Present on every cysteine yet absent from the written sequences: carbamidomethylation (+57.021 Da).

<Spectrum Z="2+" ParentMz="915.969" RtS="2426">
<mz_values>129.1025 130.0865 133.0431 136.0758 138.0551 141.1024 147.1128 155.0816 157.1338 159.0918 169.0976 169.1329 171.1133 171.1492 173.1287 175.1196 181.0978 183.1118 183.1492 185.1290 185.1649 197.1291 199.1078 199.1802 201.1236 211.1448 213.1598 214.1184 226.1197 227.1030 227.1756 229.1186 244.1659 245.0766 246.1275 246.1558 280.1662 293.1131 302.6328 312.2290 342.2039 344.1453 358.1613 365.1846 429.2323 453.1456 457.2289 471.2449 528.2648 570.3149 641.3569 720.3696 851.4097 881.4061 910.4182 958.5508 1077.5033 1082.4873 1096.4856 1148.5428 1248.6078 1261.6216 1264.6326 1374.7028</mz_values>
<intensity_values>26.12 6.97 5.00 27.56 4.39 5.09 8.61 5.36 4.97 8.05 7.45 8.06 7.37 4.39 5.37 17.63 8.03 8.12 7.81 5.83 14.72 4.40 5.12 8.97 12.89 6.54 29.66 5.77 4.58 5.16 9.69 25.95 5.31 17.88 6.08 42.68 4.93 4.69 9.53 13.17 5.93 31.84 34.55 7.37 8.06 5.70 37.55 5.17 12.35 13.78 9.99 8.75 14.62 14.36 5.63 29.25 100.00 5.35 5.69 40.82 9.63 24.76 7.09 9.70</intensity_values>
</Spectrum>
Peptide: IDEVILAPEMPYVDAR
Confidence: 99%
Modifications: none | Molecular formula: C82H131N19O26S | Matched intensity: 66% | Bonds covered: 10 of 15 | Measured neutral mass: 1829.923 Da | Order not shown by the fragments: I1-D2, P8-E9, P11-D14
Peak annotations: 1077.5033 (y9+), 246.1558 (y2+), 1148.5428 (y10+), 457.2289 (b4+), 358.1613 (b3+), 344.1453 (int DEV), 213.1598 (int VI), 136.0758 (imm Y), 229.1186 (b2+), 1261.6216 (y11+), 245.0766 (int DE), 175.1196 (y1+), 185.1649 (int VI-CO), 851.4097 (y7+), 570.3149 (b5+), 201.1236 (a2+), 1374.7028 (y12+), 227.1756 (int IL), 199.1802 (int IL-CO), 720.3696 (y6+), 429.2323 (a4+), 169.0976 (int AP), 342.2039 (int EVI), 185.1290 (int LA), 227.1030 (int PE), 199.1078 (int PE-CO), 141.1024 (int AP-CO), 157.1338 (int LA-CO)

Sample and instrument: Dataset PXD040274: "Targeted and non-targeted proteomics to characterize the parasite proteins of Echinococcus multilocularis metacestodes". The sample was obtained from Echinococcus multilocularis. Sample details: material: metacestode vesicle tissue; method: nanoLC C18, Q Exactive, data-dependent label-free. enzyme=trypsin. Fragmentation used: HCD.